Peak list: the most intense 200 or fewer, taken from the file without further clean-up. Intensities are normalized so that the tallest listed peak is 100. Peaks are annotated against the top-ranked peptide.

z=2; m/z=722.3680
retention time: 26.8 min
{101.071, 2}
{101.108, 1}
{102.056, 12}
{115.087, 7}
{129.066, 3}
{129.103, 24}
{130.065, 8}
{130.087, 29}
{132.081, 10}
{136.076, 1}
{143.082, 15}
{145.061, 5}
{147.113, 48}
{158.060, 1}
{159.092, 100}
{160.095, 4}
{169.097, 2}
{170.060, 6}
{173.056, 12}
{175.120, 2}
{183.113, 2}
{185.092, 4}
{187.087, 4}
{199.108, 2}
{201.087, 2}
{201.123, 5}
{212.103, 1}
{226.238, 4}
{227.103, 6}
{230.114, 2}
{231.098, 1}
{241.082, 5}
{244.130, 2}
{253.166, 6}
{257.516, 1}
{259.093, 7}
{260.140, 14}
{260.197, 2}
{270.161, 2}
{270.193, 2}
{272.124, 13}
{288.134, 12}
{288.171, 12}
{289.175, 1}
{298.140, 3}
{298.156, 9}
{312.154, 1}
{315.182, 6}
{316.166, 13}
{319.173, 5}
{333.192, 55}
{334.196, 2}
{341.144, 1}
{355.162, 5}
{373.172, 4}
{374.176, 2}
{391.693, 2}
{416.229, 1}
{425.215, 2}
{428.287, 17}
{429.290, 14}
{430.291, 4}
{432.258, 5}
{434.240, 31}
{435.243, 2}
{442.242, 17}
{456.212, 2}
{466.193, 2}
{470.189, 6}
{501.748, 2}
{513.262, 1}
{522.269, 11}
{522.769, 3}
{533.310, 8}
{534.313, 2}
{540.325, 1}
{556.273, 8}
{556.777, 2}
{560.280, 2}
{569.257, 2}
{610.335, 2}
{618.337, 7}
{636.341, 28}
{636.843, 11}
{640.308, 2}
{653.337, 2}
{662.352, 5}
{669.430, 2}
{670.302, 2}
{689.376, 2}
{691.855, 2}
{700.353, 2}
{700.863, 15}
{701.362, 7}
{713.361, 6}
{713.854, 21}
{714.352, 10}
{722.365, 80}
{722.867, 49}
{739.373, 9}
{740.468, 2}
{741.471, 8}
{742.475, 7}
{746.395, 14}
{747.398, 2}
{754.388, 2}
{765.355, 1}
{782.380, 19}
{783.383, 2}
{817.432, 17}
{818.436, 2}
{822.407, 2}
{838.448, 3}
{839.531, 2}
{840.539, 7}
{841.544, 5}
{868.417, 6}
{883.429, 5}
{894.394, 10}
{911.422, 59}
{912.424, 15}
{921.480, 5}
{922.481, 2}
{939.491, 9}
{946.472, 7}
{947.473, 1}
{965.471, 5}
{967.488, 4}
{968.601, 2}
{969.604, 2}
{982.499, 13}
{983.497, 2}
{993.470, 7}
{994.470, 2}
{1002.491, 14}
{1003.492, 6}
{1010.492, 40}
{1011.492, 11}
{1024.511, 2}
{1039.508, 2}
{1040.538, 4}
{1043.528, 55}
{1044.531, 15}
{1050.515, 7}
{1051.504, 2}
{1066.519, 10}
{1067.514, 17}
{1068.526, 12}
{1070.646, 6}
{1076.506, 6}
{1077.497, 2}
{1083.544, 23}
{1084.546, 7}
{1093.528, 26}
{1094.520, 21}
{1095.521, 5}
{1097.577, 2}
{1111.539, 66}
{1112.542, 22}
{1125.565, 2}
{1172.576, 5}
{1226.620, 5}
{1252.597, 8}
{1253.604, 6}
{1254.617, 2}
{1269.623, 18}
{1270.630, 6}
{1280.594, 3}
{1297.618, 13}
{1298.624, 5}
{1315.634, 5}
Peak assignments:
* 147.113 = y1
* 333.192 = y2
* 434.240 = y3
* 533.310 = y4
* 662.352 = y5
* 1002.491 = y8
* 501.748 = y8 2+
* 636.341 = y10 2+
* 173.056 = b1
* 442.242 = b3
* 653.337 = b5
* 782.380 = b6
* 391.693 = b6 2+
* 911.422 = b7
* 456.212 = b7 2+
* 1010.492 = b8
* 1111.539 = b9
* 556.273 = b9 2+
* 1297.618 = b10
* 129.103 = y1-H2O
* 130.087 = y1-NH3
* 315.182 = y2-H2O
* 316.166 = y2-NH3
* 416.229 = y3-H2O
* 425.215 = b3-NH3
* 522.269 = b4-NH3
* 765.355 = b6-NH3
* 894.394 = b7-NH3
* 993.470 = b8-NH3
* 1093.528 = b9-H2O
* 1280.594 = b10-NH3
* 640.308 = b10-H2O 2+
* 145.061 = a1
* 754.388 = a6
* 883.429 = a7
* 982.499 = a8
* 1083.544 = a9
* 1269.623 = a10
* 713.361 = precursor-H2O 2+
* 713.854 = precursor-NH3 2+
* 722.365 = precursor 2+
* 183.113 = VT-H2O internal
* 201.123 = VT internal
* 212.103 = PN internal
* 231.098 = EE-CO internal
* 241.082 = EE-H2O internal
* 259.093 = EE internal
* 260.140 = TW-CO internal
* 270.193 = LR internal
* 288.134 = TW internal
* 341.144 = PNE internal
* 470.189 = PNEE internal
* 569.257 = PNEEV internal
* 670.302 = PNEEVT internal
* 101.108 = K immonium
* 102.056 = E immonium
* 159.092 = W immonium
* 160.095 = W immonium iso1
* 334.196 = y2 iso1
* 435.243 = y3 iso1
* 534.313 = y4 iso1
* 556.777 = b9 2+ iso1
* 636.843 = y10 2+ iso1
* 714.352 = precursor-NH3 2+ iso1
* 722.867 = precursor 2+ iso1
* 783.383 = b6 iso1
* 912.424 = b7 iso1
* 983.497 = a8 iso1
* 994.470 = b8-NH3 iso1
* 1003.492 = y8 iso1
* 1011.492 = b8 iso1
* 1084.546 = a9 iso1
* 1112.542 = b9 iso1
* 1270.630 = a10 iso1
* 1298.624 = b10 iso1
Best hit: [Carbamyl]-ELRPNEEVTWK
Match confidence: 0.90
Not ruled out: -
Theoretical neutral mass: 1442.7154 Da
Precursor error: +4.2 ppm
Intensity explained: 66%
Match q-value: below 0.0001
From protein: NADH dehydrogenase [ubiquinone] 1 beta subcomplex subunit 1 (Ndufb1, P0DN34)
Protein positions: 47-57
Organism: Mus musculus
Neutral mass: 1442.721 Da

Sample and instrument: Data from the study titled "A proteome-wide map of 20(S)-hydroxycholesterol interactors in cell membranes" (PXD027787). This sample is of Mus musculus origin. A biotinylated, photoreactive chemoproteomics probe mimicking the osteogenic oxysterol 20(S)-hydroxycholesterol was used to map its protein interactors in membranes of living mouse fibroblasts. Probe pulldowns with competition by 20(S)-hydroxycholesterol and related sterols were quantified by TMT multiplexing or label-free analysis. The sample: strain: NIH3T3; material: cell lysate; extract: biotinylated 20(S)-hydroxycholesterol probe pulldown. Protease: trypsin. Fragmentation used: HCD.